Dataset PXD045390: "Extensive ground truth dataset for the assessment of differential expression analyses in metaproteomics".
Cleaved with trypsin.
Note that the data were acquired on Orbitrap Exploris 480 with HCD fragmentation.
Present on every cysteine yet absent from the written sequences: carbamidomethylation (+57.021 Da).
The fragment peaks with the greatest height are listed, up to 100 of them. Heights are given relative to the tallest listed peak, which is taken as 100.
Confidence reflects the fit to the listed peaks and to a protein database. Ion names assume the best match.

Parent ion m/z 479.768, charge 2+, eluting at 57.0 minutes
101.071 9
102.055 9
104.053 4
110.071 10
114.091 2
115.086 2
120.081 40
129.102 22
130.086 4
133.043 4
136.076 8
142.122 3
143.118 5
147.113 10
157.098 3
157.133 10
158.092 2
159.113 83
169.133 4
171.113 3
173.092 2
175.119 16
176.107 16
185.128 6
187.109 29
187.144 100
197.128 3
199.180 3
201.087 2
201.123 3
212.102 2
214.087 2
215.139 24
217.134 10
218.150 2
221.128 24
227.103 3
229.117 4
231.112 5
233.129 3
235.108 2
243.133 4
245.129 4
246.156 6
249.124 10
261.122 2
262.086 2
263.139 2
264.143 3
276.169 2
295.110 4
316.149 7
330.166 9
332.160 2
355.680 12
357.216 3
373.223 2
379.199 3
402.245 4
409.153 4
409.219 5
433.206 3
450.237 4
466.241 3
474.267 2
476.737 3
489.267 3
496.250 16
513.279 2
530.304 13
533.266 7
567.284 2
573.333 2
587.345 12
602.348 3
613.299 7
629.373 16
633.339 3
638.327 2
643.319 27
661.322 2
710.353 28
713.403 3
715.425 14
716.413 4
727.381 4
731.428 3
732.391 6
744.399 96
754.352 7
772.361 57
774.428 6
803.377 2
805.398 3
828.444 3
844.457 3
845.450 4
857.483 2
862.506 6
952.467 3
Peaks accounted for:
ion	m/z
y1	175.119
y3	402.245
y4	530.304
y5	629.373
y6	744.399
y7	857.483
b2	215.139
b3	330.166
y1-NH3	158.092
y4-NH3	513.279
b2-H2O	197.128
a2	187.144
Q immonium	101.071
Proposed peptides:
1. TIDVQINR (confidence 0.99)
Modifications: none
Molecular formula: C40H71N13O14
Backbone bonds with an ion: 6 of 7
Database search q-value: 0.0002
Order not shown by the fragments: I6-N7
Further peaks fit a co-eluting peptide: SVEFSYAR [z=2] - b2 187.109, y2 246.156, b3 316.149, y3 409.219, y4 496.250, y5 643.319, y6 772.361